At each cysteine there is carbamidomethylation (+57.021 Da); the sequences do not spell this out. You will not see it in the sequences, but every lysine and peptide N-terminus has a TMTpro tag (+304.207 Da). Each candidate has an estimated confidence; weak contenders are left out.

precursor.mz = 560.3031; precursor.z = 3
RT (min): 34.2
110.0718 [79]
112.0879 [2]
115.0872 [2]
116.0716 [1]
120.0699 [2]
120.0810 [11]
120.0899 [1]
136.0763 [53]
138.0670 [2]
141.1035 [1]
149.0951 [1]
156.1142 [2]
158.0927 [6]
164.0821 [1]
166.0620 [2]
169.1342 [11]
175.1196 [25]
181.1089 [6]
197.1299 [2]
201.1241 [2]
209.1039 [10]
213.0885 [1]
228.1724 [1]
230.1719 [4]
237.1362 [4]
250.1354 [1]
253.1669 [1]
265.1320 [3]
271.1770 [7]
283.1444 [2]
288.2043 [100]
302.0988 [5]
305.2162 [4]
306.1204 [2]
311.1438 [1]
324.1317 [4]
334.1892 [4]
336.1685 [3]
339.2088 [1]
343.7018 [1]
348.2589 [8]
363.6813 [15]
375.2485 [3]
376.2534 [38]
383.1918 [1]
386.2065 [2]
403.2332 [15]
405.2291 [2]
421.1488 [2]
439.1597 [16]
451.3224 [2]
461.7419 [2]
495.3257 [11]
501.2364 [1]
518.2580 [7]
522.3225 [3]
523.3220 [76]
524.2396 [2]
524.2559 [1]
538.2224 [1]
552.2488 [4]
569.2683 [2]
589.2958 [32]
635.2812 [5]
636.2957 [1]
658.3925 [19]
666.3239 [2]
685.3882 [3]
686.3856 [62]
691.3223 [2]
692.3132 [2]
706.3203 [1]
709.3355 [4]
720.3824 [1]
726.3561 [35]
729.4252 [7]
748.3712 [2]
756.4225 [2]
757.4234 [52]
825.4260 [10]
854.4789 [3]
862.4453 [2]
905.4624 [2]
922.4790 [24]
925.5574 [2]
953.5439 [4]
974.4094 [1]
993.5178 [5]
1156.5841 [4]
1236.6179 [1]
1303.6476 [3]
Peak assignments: 175.1196: y1 +R, 288.2043: y2 +L, 403.2332: y3 +D, 518.2580: y4 +D, 589.2958: y5 +A, 726.3561: y6 +H, 363.6813: y6++, 825.4260: y7 +V, 922.4790: y8 +P, 461.7419: y8++, 993.5178: y9 +A, 1156.5841: y10 +Y, 1303.6476: y11 +F, 376.2534: b1 +A, 523.3220: b2 +F, 686.3856: b3 +Y, 757.4234: b4 +A, 854.4789: b5 +P, 953.5439: b6 +V, 158.0927: y1-NH3, 271.1770: y2-NH3, 386.2065: y3-NH3, 501.2364: y4-NH3, 709.3355: y6-NH3, 348.2589: a1, 495.3257: a2, 658.3925: a3, 729.4252: a4, 169.1342: int PV-CO, 181.1089: int HA-CO, 197.1299: int PV, 209.1039: int HA, 237.1362: int VH, 302.0988: int ADD, 324.1317: int HAD, 334.1892: int PVH, 405.2291: int APVH, 439.1597: int HADD, 635.2812: int PVHADD, 110.0718: Imm-H, 112.0879: Imm-R-NH3, 120.0810: Imm-F, 136.0763: Imm-Y, 305.2162: whole tag
Proposed sequence: AFYAPVHADDLR (99%)
Molecular formula: C71[13C]7H116N18[15N]2O21 | Precursor error: +4.5 ppm | Source protein: Solute carrier family 12 member 2 (Slc12a2, P55012) | Location: 846-857 | Precursor neutral mass: 1677.887 Da | Order not fixed by the main ion series: none

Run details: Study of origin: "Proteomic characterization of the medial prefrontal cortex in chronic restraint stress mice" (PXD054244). The sample was sourced from Mus musculus. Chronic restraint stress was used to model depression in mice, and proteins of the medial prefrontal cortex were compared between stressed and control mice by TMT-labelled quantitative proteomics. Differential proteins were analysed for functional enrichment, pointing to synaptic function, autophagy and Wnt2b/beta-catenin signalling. Recorded for this sample: material: medial prefrontal cortex. enzyme=trypsin. The experiment used Orbitrap Fusion Lumos as its mass spectrometer.